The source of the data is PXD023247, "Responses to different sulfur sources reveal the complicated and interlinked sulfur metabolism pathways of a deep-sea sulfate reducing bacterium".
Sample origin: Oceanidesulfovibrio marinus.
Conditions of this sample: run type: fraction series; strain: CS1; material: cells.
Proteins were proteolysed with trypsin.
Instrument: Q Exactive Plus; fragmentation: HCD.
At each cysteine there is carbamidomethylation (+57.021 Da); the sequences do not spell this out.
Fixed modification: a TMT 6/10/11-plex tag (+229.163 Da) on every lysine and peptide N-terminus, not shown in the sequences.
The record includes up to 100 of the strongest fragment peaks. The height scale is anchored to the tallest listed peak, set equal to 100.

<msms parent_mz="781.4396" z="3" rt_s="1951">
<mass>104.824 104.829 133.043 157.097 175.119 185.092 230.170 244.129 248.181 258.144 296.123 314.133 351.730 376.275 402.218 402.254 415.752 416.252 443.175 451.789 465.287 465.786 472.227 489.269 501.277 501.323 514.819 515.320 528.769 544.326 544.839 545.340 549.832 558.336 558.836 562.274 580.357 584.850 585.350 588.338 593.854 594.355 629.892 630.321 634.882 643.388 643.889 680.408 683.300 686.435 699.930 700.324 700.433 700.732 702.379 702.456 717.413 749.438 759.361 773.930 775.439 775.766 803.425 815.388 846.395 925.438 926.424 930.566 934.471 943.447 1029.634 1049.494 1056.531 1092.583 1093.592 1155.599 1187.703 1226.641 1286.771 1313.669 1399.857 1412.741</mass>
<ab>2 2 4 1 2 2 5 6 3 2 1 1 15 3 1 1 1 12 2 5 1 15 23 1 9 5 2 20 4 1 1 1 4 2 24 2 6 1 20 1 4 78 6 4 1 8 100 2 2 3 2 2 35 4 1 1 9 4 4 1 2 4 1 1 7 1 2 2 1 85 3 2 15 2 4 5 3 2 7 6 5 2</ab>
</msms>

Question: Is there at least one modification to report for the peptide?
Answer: No modifications to list.

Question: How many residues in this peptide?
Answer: 17 residues in total.

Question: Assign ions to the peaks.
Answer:
y2 +PQ	244.129
y4 +TR	501.277
y5 +E	630.321
y6 +E	759.361
y7 +S	846.395
y8 +P	943.447
y8^2	472.227
y9 +I	1056.531
y9^2	528.769
y10 +V	1155.599
y11 +A	1226.641
y12 +S	1313.669
y13 +V	1412.741
b2 +KD	702.456
b2^2	351.730
b3^2 +E	416.252
b4 +V	930.566
b4^2	465.786
b5 +V	1029.634
b5^2	515.320
b6^2 +S	558.836
b7 +A	1187.703
b7^2	594.355
b8 +V	1286.771
b8^2	643.889
b9 +I	1399.857
b9^2	700.433
y8-H2O	925.438
y8-NH3	926.424
b6-H2O^2	549.832
b7-H2O^2	585.350
b8-H2O^2	634.882
precursor-H2O^3	775.439
precursor-NH3^3	775.766
int(PS-CO)	157.097
int(PS)	185.092
int(VSA)	258.144
int(PSE-H2O)	296.123
int(PSE)	314.133
int(PSEE)	443.175
int(PSEETR)	700.324
cleaved tag	230.170

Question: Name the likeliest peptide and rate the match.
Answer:
#1 KDEVVSAVIPSEETRPQ [0.99]

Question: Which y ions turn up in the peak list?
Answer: y2, y4, y5, y6, y7, y8, y9, y10, y11, y12 and y13.

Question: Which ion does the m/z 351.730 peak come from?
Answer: m/z: 351.730 | Ion: b2^2 | Description: the first 2 residues (KD), charge 2+